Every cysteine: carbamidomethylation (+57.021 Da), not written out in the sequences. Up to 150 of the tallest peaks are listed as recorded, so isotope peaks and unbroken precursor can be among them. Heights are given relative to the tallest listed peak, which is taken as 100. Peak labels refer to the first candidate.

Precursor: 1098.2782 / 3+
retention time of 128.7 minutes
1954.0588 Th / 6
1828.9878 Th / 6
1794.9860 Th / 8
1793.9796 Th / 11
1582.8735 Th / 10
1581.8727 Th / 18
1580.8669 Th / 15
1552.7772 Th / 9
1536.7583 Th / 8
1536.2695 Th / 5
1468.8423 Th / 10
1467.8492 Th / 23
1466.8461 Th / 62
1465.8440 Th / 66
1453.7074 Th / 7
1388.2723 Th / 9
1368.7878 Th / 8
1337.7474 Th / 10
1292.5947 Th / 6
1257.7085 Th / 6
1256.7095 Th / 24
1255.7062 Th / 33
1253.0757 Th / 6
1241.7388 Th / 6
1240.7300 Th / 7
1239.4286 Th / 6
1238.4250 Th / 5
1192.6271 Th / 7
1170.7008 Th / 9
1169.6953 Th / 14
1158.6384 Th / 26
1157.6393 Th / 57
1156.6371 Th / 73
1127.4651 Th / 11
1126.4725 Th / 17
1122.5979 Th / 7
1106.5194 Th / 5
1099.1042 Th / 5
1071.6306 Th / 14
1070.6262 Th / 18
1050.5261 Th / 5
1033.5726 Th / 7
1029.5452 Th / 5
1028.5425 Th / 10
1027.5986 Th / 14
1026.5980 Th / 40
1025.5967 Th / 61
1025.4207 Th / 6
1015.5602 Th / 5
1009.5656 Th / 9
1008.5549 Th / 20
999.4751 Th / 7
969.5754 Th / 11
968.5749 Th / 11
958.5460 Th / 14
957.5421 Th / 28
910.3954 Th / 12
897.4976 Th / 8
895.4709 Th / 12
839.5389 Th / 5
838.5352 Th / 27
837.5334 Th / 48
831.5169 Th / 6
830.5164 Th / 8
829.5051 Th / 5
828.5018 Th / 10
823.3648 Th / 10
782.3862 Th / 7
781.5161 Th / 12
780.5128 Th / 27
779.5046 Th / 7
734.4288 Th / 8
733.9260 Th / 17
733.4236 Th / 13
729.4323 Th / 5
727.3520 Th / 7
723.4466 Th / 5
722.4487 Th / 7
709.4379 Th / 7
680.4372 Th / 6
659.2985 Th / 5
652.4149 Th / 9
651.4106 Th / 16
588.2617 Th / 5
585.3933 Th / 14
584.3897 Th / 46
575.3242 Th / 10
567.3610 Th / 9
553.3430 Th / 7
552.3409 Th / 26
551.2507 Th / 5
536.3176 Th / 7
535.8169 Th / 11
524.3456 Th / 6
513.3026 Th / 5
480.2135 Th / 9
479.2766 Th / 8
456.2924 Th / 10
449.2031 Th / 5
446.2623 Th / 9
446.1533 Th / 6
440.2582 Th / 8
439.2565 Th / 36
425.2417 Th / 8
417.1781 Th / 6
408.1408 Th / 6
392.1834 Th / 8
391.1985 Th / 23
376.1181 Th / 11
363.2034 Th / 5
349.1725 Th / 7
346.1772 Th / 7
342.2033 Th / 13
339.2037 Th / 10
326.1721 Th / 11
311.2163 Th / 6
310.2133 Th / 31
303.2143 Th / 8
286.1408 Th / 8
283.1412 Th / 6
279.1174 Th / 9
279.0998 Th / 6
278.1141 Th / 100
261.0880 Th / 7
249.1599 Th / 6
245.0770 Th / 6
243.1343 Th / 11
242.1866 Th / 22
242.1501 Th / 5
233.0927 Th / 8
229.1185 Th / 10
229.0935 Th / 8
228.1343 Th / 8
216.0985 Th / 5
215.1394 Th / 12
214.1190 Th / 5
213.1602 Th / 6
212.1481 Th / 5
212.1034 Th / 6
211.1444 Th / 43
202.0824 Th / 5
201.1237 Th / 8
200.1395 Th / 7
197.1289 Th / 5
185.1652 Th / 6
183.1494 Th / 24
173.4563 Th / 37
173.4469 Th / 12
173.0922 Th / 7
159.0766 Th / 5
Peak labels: 303.21 y2; 584.39 y5; 780.51 y7; 837.53 y8; 968.57 y9; 1025.60 y10; 513.30 y10²⁺; 1156.64 y11; 1255.71 y12; 1368.79 y13; 1465.84 y14; 733.42 y14²⁺; 1580.87 y15; 1793.98 y18; 897.50 y18²⁺; 278.11 b2; 391.20 b3; 729.43 b6; 828.50 b7; 957.54 b8; 479.28 b8²⁺; 1070.63 b9; 535.82 b9²⁺; 1169.70 b10; 1240.73 b11; 200.14 y3-NH3²⁺; 567.36 y5-NH3; 261.09 b2-NH3; 363.20 a3; 159.08 internal-TG; 173.09 internal-AT; 183.15 internal-PL-CO; 185.17 internal-LV-CO; 197.13 internal-PV; 201.12 internal-VE-CO; 211.14 internal-PL; 213.16 internal-LV; 214.12 internal-GGV; 215.14 internal-EI-CO; 216.10 internal-GTG; 228.13 internal-NL; 229.12 internal-VE; 242.19 internal-LK; 243.13 internal-EI; 310.21 internal-PLV; 326.17 internal-DPL; 342.20 internal-LVE; 425.24 internal-VDPL; 439.26 internal-PLVE; 552.34 internal-PLVEI; 651.41 internal-PLVEIV; 212.15 internal-PL M+1; 279.12 b2 M+1; 311.22 internal-PLV M+1; 440.26 internal-PLVE M+1; 536.32 b9²⁺ M+1; 553.34 internal-PLVEI M+1; 585.39 y5 M+1; 652.41 internal-PLVEIV M+1; 733.93 y14²⁺ M+1; 734.43 y14²⁺ M+2; 781.52 y7 M+1; 829.51 b7 M+1; 838.54 y8 M+1; 839.54 y8 M+2; 958.55 b8 M+1; 969.58 y9 M+1; 1026.60 y10 M+1; 1027.60 y10 M+2; 1071.63 b9 M+1; 1157.64 y11 M+1; 1158.64 y11 M+2; 1170.70 b10 M+1; 1241.74 b11 M+1; 1256.71 y12 M+1; 1257.71 y12 M+2; 1466.85 y14 M+1; 1467.85 y14 M+2; 1468.84 y14 M+3; 1581.87 y15 M+1; 1582.87 y15 M+2; 1794.99 y18 M+1
Candidates, best first: {"YNLKPLVEIVATGTGGVDPLVMGMGPVPAIRK": 0.99}
Modifications: none | Chemical formula: C149H250N38O41S2 | Precursor mass error: +1.2 ppm | Backbone bonds with an ion: 20 of 31 | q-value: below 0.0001 | Protein match: Acetyl-CoA C-acetyltransferase (atoB, D5RE94) | Taxon: Fusobacterium nucleatum

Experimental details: The biological source of the sample is Fusobacterium nucleatum subsp. nucleatum ATCC 23726. Sample details: strain: ATCC 23726; material: cells; genome: NZ_CP028109.1. The peptides result from digestion with trypsin. Precursors were fragmented using HCD; instrument: Orbitrap Fusion.